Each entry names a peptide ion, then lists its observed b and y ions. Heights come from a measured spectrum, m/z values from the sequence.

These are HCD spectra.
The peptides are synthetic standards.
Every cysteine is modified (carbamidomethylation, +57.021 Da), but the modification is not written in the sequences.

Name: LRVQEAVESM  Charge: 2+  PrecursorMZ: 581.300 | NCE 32
150.058/80 <y1>
237.090/81 <y2>
270.192/3 <b2>
313.685/4 <b5^2>
349.203/13 <b6^2>
366.133/5 <y3>
369.261/2 <b3>
398.737/4 <b7^2>
463.259/2 <b8^2>
497.319/9 <b4>
506.775/2 <b9^2>
626.362/30 <b5>
697.399/72 <b6>
796.468/86 <b7>
925.510/100 <b8>
1012.542/19 <b9>

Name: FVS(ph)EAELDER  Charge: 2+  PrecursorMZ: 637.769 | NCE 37
175.119/30 <y1>
247.144/12 <b2>
304.162/100 <y2>
414.142/5 <b3>
419.188/13 <y3>
532.273/23 <y4>
661.315/26 <y5>
732.352/51 <y6>
861.395/18 <y7>
1028.393/4 <y8>

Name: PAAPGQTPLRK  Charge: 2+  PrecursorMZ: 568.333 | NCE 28
147.113/2 <y1>
169.097/43 <b2>
240.134/75 <b3>
303.214/1 <y2>
337.187/2 <b4>
394.208/1 <b5>
400.243/2 <y7^2>
448.769/60 <y8^2>
484.288/59 <y9^2>
495.280/5 <b10^2>
513.351/10 <y4>
519.806/8 <y10^2>
522.267/3 <b6>
614.398/8 <y5>
623.315/2 <b7>
742.457/3 <y6>
799.478/8 <y7>
896.531/100 <y8>
967.568/16 <y9>
1038.605/9 <y10>

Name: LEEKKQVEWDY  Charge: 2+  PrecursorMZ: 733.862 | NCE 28
182.081/13 <y1>
243.134/34 <b2>
297.108/24 <y2>
372.177/11 <b3>
483.187/18 <y3>
492.772/7 <b8^2>
500.271/4 <b4>
548.277/3 <y8^2>
585.811/23 <b9^2>
612.230/4 <y4>
612.798/19 <y9^2>
628.366/8 <b5>
643.325/100 <b10^2>
677.320/14 <y10^2>
756.425/13 <b6>
839.357/2 <y6>
855.493/24 <b7>
967.452/16 <y7>
984.536/39 <b8>
1095.547/10 <y8>
1170.615/9 <b9>
1224.589/14 <y9>
1285.642/4 <b10>
1353.632/3 <y10>